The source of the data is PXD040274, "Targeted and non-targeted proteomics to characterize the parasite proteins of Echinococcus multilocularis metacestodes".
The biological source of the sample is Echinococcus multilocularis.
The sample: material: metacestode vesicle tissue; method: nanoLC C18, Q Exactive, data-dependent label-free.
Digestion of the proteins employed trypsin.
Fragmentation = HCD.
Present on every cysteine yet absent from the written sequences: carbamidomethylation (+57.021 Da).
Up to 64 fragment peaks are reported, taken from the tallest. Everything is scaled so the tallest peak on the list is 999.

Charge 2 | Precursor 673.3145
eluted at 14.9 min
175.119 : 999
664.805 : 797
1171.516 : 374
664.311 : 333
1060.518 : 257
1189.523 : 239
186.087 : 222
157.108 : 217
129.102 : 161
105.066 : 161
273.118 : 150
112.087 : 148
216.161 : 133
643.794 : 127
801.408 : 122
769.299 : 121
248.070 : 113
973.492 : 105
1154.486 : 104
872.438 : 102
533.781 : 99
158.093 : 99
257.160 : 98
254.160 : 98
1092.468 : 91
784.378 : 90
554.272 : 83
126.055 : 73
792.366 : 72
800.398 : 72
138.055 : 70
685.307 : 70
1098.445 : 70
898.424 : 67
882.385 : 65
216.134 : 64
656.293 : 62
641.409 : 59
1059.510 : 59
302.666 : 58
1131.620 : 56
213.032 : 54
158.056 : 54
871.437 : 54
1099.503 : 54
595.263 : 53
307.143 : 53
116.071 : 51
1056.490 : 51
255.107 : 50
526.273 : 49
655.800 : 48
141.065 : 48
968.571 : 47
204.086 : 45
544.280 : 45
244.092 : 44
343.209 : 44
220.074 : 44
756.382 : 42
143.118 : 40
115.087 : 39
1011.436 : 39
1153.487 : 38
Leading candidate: RPGNEMVNSADR
Assignment confidence: 0.99
Runners-up: none
Monoisotopic mass: 1344.6204 Da | Precursor mass error: -4.5 ppm | Intensity explained: 56% | Backbone bonds with an ion: 8 of 11 | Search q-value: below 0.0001 | Protein: Ubiquitin protein ligase BRE1 (EmuJ_000836300, A0A068YBV6) | Protein's organism: Echinococcus multilocularis | Measured neutral mass: 1344.614 Da
Annotation: 112.087 immonium R-NH3 | 157.108 y1-H2O | 158.093 y1-NH3 | 175.119 y1 | 244.092 NE internal | 254.160 b2 | 273.118 y2-NH3 | 526.273 a5 | 554.272 b5 | 595.263 y11^2 | 664.311 precursor-H2O^2 | 664.805 precursor-NH3^2 | 685.307 b6 | 756.382 a7 | 784.378 b7 | 792.366 y7 | 898.424 b8 | 1056.490 b10 | 1092.468 y10 | 1153.487 b11-H2O | 1154.486 b11-NH3 | 1171.516 b11 | 1189.523 y11